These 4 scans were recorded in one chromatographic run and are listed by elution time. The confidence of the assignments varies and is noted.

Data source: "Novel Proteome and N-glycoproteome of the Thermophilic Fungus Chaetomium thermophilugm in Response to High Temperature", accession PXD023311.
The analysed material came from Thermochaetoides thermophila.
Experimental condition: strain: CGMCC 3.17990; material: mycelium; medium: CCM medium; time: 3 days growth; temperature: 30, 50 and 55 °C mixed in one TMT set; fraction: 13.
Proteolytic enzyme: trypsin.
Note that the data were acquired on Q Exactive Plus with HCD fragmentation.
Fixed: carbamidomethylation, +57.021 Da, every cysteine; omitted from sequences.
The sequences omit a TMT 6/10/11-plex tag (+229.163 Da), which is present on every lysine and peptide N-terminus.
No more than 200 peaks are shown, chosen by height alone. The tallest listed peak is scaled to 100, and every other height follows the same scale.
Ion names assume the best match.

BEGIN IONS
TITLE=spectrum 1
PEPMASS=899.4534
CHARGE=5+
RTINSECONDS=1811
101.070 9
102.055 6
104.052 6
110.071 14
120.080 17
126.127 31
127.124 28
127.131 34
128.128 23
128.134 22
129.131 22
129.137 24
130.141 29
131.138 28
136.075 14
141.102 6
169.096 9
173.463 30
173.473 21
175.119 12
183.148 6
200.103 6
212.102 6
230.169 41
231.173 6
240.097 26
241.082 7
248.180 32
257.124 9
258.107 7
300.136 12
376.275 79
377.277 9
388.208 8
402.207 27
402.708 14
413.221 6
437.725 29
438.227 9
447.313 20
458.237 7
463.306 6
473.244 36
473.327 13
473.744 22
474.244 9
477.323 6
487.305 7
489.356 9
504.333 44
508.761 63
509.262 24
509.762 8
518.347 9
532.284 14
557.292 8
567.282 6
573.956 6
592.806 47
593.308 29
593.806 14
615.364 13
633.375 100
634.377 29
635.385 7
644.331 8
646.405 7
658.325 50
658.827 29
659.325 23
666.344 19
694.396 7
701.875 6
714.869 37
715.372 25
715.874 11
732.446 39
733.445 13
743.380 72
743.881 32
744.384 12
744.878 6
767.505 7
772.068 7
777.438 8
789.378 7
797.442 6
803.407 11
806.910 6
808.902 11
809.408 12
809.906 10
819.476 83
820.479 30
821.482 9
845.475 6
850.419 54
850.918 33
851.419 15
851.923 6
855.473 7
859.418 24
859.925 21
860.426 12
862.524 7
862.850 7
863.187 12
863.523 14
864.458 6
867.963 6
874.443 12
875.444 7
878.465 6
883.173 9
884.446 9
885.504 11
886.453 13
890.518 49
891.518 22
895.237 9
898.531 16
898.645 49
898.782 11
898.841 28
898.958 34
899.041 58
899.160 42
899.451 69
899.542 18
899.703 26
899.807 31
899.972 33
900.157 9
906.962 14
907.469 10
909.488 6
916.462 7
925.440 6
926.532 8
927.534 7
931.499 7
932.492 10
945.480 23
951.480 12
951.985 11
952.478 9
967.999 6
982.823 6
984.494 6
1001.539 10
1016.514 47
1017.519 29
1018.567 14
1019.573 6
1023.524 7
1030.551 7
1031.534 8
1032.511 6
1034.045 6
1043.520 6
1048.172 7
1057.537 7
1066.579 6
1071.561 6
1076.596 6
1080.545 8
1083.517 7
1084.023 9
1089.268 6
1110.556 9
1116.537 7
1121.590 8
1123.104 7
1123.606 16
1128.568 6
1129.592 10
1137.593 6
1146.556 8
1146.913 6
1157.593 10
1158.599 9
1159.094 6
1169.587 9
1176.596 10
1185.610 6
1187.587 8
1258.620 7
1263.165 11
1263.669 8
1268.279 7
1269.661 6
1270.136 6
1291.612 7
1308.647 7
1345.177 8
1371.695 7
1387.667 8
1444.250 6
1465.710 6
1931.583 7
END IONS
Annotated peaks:
m/z 376.275: y1
m/z 504.333: y2
m/z 633.375: y3
m/z 732.446: y4
m/z 819.476: y5
m/z 890.518: y6
m/z 1018.567: y7
m/z 666.344: b3
m/z 803.407: b4
m/z 402.207: b4++
m/z 874.443: b5
m/z 437.725: b5++
m/z 945.480: b6
m/z 473.244: b6++
m/z 1016.514: b7
m/z 508.761: b7++
m/z 557.292: b8++
m/z 592.806: b9++
m/z 658.325: b10++
m/z 714.869: b11++
m/z 743.380: b12++
m/z 808.902: b13++
m/z 859.418: b14++
m/z 951.480: b16++
m/z 1157.593: b20++
m/z 772.068: b20+++
m/z 487.305: y2-NH3
m/z 615.364: y3-H2O
m/z 1001.539: y7-NH3
m/z 1129.592: y8-NH3
m/z 925.440: y14-H2O++
m/z 1032.511: y16-H2O++
m/z 850.419: b14-H2O++
m/z 906.962: b15-H2O++
m/z 141.102: int. AP-CO
m/z 169.096: int. AP
m/z 200.103: int. QA
m/z 240.097: int. EQ-H2O
m/z 257.124: int. QQ
m/z 258.107: int. EQ
m/z 300.136: int. PAM
m/z 413.221: int. PAML
m/z 101.070: Imm-Q
m/z 102.055: Imm-E
m/z 104.052: Imm-M
m/z 110.071: Imm-H
m/z 120.080: Imm-F
m/z 136.075: Imm-Y
m/z 230.169: tag ion
m/z 126.127: reporter
m/z 127.124: reporter
m/z 127.131: reporter
m/z 128.128: reporter
m/z 128.134: reporter
m/z 129.131: reporter
m/z 129.137: reporter
m/z 130.141: reporter
m/z 131.138: reporter
m/z 231.173: tag ion M+1
m/z 377.277: y1 M+1
m/z 402.708: b4++ M+1
m/z 438.227: b5++ M+1
m/z 473.744: b6++ M+1
m/z 474.244: b6++ M+2
m/z 509.262: b7++ M+1
m/z 509.762: b7++ M+2
m/z 593.308: b9++ M+1
m/z 593.806: b9++ M+2
m/z 634.377: y3 M+1
m/z 635.385: y3 M+2
m/z 658.827: b10++ M+1
m/z 659.325: b10++ M+2
m/z 715.372: b11++ M+1
m/z 715.874: b11++ M+2
m/z 733.445: y4 M+1
m/z 743.881: b12++ M+1
m/z 744.384: b12++ M+2
m/z 809.408: b13++ M+1
m/z 809.906: b13++ M+2
m/z 820.479: y5 M+1
m/z 821.482: y5 M+2
m/z 850.918: b14-H2O++ M+1
m/z 851.419: b14-H2O++ M+2
m/z 851.923: b14-H2O++ M+3
m/z 859.925: b14++ M+1
m/z 860.426: b14++ M+2
m/z 875.444: b5 M+1
m/z 891.518: y6 M+1
m/z 907.469: b15-H2O++ M+1
m/z 951.985: b16++ M+1
m/z 1017.519: b7 M+1
m/z 1019.573: y7 M+1
Best hit: CYLHAAAPAMLGMTLAAANRPITNFSDEEQQASVEQK isolated at M+1 (90%); alternatively CYLHAAAPAMLGMTLAAANRPITN[Deamidated]FSDEEQQASVEQK (5%)
Chemical formula: C188[13C]8H313N51[15N]2O61S3
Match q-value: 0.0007
Species: Chaetomium thermophilum
Precursor neutral mass: 4492.231 Da (M+1 peak)

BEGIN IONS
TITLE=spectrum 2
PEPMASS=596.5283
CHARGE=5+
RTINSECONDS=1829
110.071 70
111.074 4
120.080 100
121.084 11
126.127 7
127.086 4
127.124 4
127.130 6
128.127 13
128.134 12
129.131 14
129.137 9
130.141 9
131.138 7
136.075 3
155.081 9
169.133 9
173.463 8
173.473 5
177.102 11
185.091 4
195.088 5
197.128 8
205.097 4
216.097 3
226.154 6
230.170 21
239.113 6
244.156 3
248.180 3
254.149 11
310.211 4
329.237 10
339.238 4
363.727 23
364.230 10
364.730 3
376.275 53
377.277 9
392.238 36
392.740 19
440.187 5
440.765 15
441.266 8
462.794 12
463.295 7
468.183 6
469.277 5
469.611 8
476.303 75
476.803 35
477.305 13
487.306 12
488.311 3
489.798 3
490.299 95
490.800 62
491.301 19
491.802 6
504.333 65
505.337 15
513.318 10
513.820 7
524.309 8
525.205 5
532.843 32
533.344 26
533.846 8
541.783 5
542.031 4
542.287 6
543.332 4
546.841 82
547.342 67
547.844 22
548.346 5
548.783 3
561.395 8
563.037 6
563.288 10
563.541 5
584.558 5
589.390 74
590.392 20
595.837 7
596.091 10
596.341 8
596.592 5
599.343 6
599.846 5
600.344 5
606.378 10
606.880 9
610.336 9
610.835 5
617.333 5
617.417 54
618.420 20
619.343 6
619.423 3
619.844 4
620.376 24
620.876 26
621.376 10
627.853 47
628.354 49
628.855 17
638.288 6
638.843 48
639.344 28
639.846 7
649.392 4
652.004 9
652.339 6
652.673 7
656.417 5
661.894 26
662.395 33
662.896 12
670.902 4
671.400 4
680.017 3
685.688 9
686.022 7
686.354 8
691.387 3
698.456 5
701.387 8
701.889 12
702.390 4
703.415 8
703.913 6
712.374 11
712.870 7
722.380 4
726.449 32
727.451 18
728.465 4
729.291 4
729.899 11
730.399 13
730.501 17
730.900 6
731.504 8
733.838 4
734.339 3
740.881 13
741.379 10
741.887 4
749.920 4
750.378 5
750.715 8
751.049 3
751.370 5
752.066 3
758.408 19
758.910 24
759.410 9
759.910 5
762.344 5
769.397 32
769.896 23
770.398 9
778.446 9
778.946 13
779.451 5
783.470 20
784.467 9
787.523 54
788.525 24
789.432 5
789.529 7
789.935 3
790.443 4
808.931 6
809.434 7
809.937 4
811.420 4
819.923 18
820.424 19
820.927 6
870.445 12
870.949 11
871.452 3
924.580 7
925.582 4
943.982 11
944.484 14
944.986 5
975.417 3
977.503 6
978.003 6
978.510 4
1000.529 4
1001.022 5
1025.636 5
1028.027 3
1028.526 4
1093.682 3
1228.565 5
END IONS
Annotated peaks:
m/z 376.275: y1
m/z 504.333: y2
m/z 617.417: y3
m/z 730.501: y4
m/z 787.523: y5
m/z 924.580: y6
m/z 462.794: y6++
m/z 1025.636: y7
m/z 513.318: y7++
m/z 610.336: y9++
m/z 638.843: y10++
m/z 712.374: y11++
m/z 740.881: y12++
m/z 769.397: y13++
m/z 819.923: y14++
m/z 870.445: y15++
m/z 943.982: y16++
m/z 1000.529: y17++
m/z 329.237: b1
m/z 476.303: b2
m/z 589.390: b3
m/z 726.449: b4
m/z 363.727: b4++
m/z 783.470: b5
m/z 392.238: b5++
m/z 440.765: b6++
m/z 490.299: b7++
m/z 546.841: b8++
m/z 620.376: b9++
m/z 670.902: b10++
m/z 778.446: b13++
m/z 977.503: b17++
m/z 1028.027: b18++
m/z 750.378: b20+++
m/z 487.306: y2-NH3
m/z 244.156: y2-NH3++
m/z 661.894: b10-H2O++
m/z 561.395: a3
m/z 698.456: a4
m/z 127.086: int. GP-CO
m/z 155.081: int. GP
m/z 169.133: int. PV-CO
m/z 177.102: int. GF-CO
m/z 195.088: int. HG
m/z 197.128: int. PV
m/z 205.097: int. GF
m/z 216.097: int. TGG
m/z 239.113: int. TH
m/z 254.149: int. GPV
m/z 310.211: int. PVI
m/z 110.071: Imm-H
m/z 120.080: Imm-F
m/z 230.170: tag ion
m/z 126.127: reporter
m/z 127.124: reporter
m/z 127.130: reporter
m/z 128.127: reporter
m/z 128.134: reporter
m/z 129.131: reporter
m/z 129.137: reporter
m/z 130.141: reporter
m/z 131.138: reporter
m/z 111.074: Imm-H M+1
m/z 121.084: Imm-F M+1
m/z 364.230: b4++ M+1
m/z 364.730: b4++ M+2
m/z 377.277: y1 M+1
m/z 392.740: b5++ M+1
m/z 441.266: b6++ M+1
m/z 463.295: y6++ M+1
m/z 477.305: b2 M+1
m/z 488.311: y2-NH3 M+1
m/z 490.800: b7++ M+1
m/z 491.301: b7++ M+2
m/z 491.802: b7++ M+3
m/z 505.337: y2 M+1
m/z 513.820: y7++ M+1
m/z 547.342: b8++ M+1
m/z 547.844: b8++ M+2
m/z 548.346: b8++ M+3
m/z 590.392: b3 M+1
m/z 610.835: y9++ M+1
m/z 618.420: y3 M+1
m/z 619.423: y3 M+2
m/z 620.876: b9++ M+1
m/z 621.376: b9++ M+2
m/z 639.344: y10++ M+1
m/z 639.846: y10++ M+2
m/z 662.395: b10-H2O++ M+1
m/z 662.896: b10-H2O++ M+2
m/z 671.400: b10++ M+1
m/z 712.870: y11++ M+1
m/z 727.451: b4 M+1
m/z 731.504: y4 M+1
m/z 741.379: y12++ M+1
m/z 741.887: y12++ M+2
m/z 750.715: b20+++ M+1
m/z 751.049: b20+++ M+2
m/z 769.896: y13++ M+1
m/z 770.398: y13++ M+2
m/z 778.946: b13++ M+1
m/z 779.451: b13++ M+2
m/z 784.467: b5 M+1
m/z 788.525: y5 M+1
m/z 789.529: y5 M+2
m/z 820.424: y14++ M+1
m/z 820.927: y14++ M+2
m/z 870.949: y15++ M+1
m/z 871.452: y15++ M+2
m/z 925.582: y6 M+1
m/z 944.484: y16++ M+1
m/z 944.986: y16++ M+2
m/z 978.003: b17++ M+1
m/z 978.510: b17++ M+2
m/z 1001.022: y17++ M+1
m/z 1028.526: b18++ M+1
Best hit: VFLHGPVIFTTGGFGGDTHGLLQK with a sodium ion in place of a proton (+21.982 Da); the site is not settled (90%)
Species: Chaetomium thermophilum
Precursor neutral mass: 2977.605 Da

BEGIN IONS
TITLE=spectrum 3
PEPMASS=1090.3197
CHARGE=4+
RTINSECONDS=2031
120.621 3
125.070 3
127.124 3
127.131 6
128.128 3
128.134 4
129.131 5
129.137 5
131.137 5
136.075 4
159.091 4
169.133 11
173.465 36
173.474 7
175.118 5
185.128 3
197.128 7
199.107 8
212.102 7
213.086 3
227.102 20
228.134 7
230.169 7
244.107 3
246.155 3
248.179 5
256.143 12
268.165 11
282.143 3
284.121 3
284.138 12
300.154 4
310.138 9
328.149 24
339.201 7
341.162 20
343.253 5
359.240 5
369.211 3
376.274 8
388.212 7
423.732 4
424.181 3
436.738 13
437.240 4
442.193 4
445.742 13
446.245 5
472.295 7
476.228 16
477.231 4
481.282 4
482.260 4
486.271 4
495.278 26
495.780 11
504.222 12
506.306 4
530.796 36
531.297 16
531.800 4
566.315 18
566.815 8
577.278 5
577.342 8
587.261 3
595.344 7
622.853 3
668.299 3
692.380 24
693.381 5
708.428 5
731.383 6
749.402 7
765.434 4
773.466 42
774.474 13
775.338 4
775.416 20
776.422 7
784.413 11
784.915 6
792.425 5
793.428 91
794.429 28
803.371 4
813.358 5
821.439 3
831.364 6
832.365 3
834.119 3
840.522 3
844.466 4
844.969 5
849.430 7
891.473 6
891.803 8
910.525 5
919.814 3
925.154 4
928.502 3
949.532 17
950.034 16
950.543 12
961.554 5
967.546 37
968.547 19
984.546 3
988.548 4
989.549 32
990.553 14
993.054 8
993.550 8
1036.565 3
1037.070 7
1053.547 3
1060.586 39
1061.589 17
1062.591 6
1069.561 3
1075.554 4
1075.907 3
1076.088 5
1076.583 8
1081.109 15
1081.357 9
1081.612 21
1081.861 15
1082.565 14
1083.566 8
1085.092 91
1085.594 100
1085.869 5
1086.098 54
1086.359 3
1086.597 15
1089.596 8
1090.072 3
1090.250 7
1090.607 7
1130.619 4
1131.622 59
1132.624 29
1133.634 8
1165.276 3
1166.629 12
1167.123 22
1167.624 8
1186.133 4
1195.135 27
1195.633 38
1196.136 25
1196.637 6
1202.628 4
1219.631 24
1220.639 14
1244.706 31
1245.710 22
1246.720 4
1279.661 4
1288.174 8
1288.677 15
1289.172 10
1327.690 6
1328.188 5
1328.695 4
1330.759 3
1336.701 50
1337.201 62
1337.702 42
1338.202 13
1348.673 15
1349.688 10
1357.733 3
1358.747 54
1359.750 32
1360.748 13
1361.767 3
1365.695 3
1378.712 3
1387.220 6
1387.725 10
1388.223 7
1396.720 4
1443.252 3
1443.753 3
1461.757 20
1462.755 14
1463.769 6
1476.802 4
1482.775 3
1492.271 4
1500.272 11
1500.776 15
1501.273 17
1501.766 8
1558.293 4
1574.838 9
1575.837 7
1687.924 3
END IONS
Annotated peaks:
m/z 175.118: y1
m/z 246.155: y2
m/z 359.240: y3
m/z 506.306: y4
m/z 577.342: y5
m/z 773.466: y7
m/z 910.525: y8
m/z 967.546: y9
m/z 1082.565: y10
m/z 1219.631: y11
m/z 1348.673: y12
m/z 1461.757: y13
m/z 731.383: y13++
m/z 1574.838: y14
m/z 1687.924: y15
m/z 844.466: y15++
m/z 949.532: y17++
m/z 993.054: y18++
m/z 1036.565: y19++
m/z 1085.092: y20++
m/z 1166.629: y21++
m/z 1195.135: y22++
m/z 1288.174: y23++
m/z 1336.701: y24++
m/z 891.473: y24+++
m/z 1387.220: y25++
m/z 925.154: y25+++
m/z 1500.272: y27++
m/z 343.253: b1
m/z 472.295: b2
m/z 692.380: b4
m/z 793.428: b5
m/z 989.549: b7
m/z 1060.586: b8
m/z 1131.622: b9
m/z 1244.706: b10
m/z 1358.747: b11
m/z 984.546: y18-NH3++
m/z 1076.088: y20-H2O++
m/z 1076.583: y20-NH3++
m/z 1186.133: y22-H2O++
m/z 1279.661: y23-NH3++
m/z 1327.690: y24-H2O++
m/z 1378.712: y25-NH3++
m/z 775.416: b5-H2O
m/z 765.434: a5
m/z 961.554: a7
m/z 1330.759: a11
m/z 1090.072: precursor++++
m/z 169.133: int. PV-CO
m/z 185.128: int. AL
m/z 197.128: int. PV
m/z 199.107: int. TP
m/z 212.102: int. NP
m/z 227.102: int. PE
m/z 228.134: int. LN
m/z 244.107: int. WG
m/z 256.143: int. PW-CO
m/z 268.165: int. PVA
m/z 284.138: int. PW
m/z 310.138: int. PET-H2O
m/z 328.149: int. PET
m/z 339.201: int. PVAA
m/z 341.162: int. PWG
m/z 369.211: int. TPVA
m/z 442.193: int. NPET
m/z 482.260: int. PSSPI
m/z 504.222: int. PWGY
m/z 595.344: int. PSSPIL
m/z 668.299: int. PETPWG
m/z 136.075: Imm-Y
m/z 159.091: Imm-W
m/z 230.169: tag ion
m/z 127.124: reporter
m/z 127.131: reporter
m/z 128.128: reporter
m/z 128.134: reporter
m/z 129.131: reporter
m/z 129.137: reporter
m/z 131.137: reporter
m/z 693.381: b4 M+1
m/z 774.474: y7 M+1
m/z 776.422: b5-H2O M+1
m/z 794.429: b5 M+1
m/z 844.969: y15++ M+1
m/z 891.803: y24+++ M+1
m/z 950.034: y17++ M+1
m/z 950.543: y17++ M+2
m/z 968.547: y9 M+1
m/z 990.553: b7 M+1
m/z 993.550: y18++ M+1
m/z 1037.070: y19++ M+1
m/z 1061.589: b8 M+1
m/z 1062.591: b8 M+2
m/z 1083.566: y10 M+1
m/z 1085.594: y20++ M+1
m/z 1086.098: y20++ M+2
m/z 1086.597: y20++ M+3
m/z 1132.624: b9 M+1
m/z 1133.634: b9 M+2
m/z 1167.123: y21++ M+1
m/z 1167.624: y21++ M+2
m/z 1195.633: y22++ M+1
m/z 1196.136: y22++ M+2
m/z 1196.637: y22++ M+3
m/z 1220.639: y11 M+1
m/z 1245.710: b10 M+1
m/z 1246.720: b10 M+2
m/z 1288.677: y23++ M+1
m/z 1289.172: y23++ M+2
m/z 1328.188: y24-H2O++ M+1
m/z 1328.695: y24-H2O++ M+2
m/z 1337.201: y24++ M+1
m/z 1337.702: y24++ M+2
m/z 1338.202: y24++ M+3
m/z 1349.688: y12 M+1
m/z 1359.750: b11 M+1
m/z 1360.748: b11 M+2
m/z 1387.725: y25++ M+1
m/z 1388.223: y25++ M+2
m/z 1462.755: y13 M+1
m/z 1463.769: y13 M+2
m/z 1500.776: y27++ M+1
m/z 1501.273: y27++ M+2
m/z 1501.766: y27++ M+3
m/z 1575.837: y14 M+1
Best hit: LEGYTPVAALNPETPWGYPSSPILILEHN[Deamidated]GHPVAFLAR isolated at M+1 (90%)
Chemical formula: C201[13C]4H307N48[15N]O56
Species: Chaetomium thermophilum
Precursor neutral mass: 4357.250 Da (M+1 peak)

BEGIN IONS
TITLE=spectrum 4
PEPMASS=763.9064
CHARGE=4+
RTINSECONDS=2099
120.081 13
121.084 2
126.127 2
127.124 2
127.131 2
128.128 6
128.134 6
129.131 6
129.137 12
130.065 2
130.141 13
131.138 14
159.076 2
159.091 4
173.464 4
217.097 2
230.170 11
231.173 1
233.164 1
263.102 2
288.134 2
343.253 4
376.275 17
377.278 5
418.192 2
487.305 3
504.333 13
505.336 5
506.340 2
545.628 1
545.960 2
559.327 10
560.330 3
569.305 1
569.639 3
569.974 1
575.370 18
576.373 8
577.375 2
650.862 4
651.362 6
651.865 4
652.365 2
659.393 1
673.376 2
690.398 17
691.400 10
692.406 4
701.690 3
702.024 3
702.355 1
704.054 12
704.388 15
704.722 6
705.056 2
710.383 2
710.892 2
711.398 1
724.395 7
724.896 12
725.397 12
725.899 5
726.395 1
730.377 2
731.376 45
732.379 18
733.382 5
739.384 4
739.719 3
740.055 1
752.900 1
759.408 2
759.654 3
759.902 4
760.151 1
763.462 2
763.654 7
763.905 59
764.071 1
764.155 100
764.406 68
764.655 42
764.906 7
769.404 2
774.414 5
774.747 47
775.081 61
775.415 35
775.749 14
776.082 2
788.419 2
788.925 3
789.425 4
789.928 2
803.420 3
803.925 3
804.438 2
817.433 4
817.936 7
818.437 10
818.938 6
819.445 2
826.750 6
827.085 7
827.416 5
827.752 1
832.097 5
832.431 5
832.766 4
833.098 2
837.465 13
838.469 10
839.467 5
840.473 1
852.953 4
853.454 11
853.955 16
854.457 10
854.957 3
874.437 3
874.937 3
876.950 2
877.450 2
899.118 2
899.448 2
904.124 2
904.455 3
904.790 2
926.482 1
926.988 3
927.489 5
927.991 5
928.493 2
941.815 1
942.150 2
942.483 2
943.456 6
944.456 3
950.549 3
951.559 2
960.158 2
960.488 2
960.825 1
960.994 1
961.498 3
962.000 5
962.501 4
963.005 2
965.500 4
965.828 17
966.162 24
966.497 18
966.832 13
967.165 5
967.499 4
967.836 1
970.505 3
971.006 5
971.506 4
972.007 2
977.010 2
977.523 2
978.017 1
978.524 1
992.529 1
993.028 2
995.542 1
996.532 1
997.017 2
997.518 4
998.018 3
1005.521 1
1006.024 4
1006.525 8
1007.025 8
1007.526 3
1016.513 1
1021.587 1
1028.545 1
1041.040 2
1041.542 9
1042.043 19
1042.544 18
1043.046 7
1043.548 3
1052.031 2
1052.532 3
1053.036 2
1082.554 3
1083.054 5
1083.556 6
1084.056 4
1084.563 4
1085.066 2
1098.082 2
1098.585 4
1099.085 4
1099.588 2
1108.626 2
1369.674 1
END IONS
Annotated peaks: -
Best hit: none found
Precursor neutral mass: 3051.596 Da